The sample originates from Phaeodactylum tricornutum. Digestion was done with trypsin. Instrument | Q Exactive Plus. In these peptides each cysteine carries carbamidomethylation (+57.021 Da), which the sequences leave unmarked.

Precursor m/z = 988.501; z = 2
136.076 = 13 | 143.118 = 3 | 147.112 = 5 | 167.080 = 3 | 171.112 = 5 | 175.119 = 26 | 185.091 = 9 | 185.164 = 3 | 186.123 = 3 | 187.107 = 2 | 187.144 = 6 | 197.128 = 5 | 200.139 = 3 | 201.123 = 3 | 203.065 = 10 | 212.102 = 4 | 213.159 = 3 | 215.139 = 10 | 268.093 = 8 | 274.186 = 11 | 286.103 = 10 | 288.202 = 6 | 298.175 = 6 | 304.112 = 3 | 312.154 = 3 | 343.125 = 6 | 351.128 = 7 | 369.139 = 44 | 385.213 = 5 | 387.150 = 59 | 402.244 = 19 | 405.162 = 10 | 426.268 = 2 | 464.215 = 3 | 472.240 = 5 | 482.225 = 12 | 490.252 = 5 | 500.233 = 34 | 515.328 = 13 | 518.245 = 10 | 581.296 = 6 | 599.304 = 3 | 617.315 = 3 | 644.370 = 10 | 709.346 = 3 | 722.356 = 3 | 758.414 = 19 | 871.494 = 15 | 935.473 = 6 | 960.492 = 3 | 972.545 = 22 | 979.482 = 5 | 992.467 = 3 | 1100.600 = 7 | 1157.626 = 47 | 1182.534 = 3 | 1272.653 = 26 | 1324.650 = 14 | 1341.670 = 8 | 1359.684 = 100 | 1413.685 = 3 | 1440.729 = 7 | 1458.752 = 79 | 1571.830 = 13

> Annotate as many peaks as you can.
y(1) +R 175.119 | y(2) +I 288.202 | y(3) +N 402.244 | y(4) +I 515.328 | y(5) +E 644.370 | y(6) +N 758.414 | y(7) +L 871.494 | y(8) +T 972.545 | y(9) +Q 1100.600 | y(10) +G 1157.626 | y(11) +D 1272.653 | y(12) +S 1359.684 | y(13) +V 1458.752 | y(14) +I 1571.830 | b(2) +DS 203.065 | b(3) +T 304.112 | b(4) +T 405.162 | b(5) +I 518.245 | b(6) +V 617.315 | y(3)-17 385.213 | y(12)-18 1341.670 | y(13)-18 1440.729 | b(3)-18 286.103 | b(4)-18 387.150 | b(5)-18 500.233 | b(6)-18 599.304 | a(5) 490.252 | prec-18^2 979.482 | internal IV-28 185.164 | internal VS 187.107 | internal TI-28 187.144 | internal TI-18 197.128 | internal IV 213.159 | internal TI 215.139

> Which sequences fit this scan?
DSTTIVSDGQTLNEINIR, 0.99